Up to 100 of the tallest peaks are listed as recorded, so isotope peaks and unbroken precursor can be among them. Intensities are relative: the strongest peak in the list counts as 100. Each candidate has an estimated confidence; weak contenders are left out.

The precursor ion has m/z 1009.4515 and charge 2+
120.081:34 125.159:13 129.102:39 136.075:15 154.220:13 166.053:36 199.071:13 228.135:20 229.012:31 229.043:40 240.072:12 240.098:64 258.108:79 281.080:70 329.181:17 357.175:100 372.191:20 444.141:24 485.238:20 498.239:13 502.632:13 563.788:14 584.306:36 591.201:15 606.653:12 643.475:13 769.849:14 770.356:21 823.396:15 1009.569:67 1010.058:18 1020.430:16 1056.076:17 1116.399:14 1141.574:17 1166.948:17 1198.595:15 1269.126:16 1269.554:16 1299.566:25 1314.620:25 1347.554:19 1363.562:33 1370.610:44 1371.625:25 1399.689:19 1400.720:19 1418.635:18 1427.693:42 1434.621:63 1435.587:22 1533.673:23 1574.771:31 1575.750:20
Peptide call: [Acetyl]-ASGVQVADEVC[Carbamidomethyl]RIFYDM[Oxidation]
Confidence: confident, 99%
Modified residues: acetylation on the N-terminus, carbamidomethylation on C11 and oxidation on M17 | Chemical formula: C86H132N22O30S2 | Intensity explained: 61% | Cleavages seen: 12 of 16 | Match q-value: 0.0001 | Protein: Destrin (DSTN, P60981) | Organism: Homo sapiens | Precursor neutral mass: 2016.888 Da | Order not fixed by the main ion series: A1-G3, E9-V10, C11-R12
Matched peaks:
imm F 120.08
imm Y 136.08
y1 166.05
internal-VQ 228.14
b3-H2O 240.10
b3 258.11
y2 281.08
a4 329.18
b4 357.18
internal-SGVQ 372.19
y3 444.14
b5 485.24
b6 584.31
y4 591.20
b8 770.36
y7 1020.43
y10-CH4SO 1299.57
b12 1314.62
y10 1363.56
y11-CH4SO 1370.61
y11-CH4SO isotope 1371.63
b13 1427.69
y11 1434.62
y12 1533.67
b14 1574.77

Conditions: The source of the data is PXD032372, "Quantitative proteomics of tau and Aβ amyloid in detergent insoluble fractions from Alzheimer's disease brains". The specimen is from Homo sapiens. Experimental condition: material: frontal cortex; clinical group: Alzheimer's disease. The proteins underwent Lys-N digestion. MS2 spectra: HCD, acquired on Orbitrap Eclipse.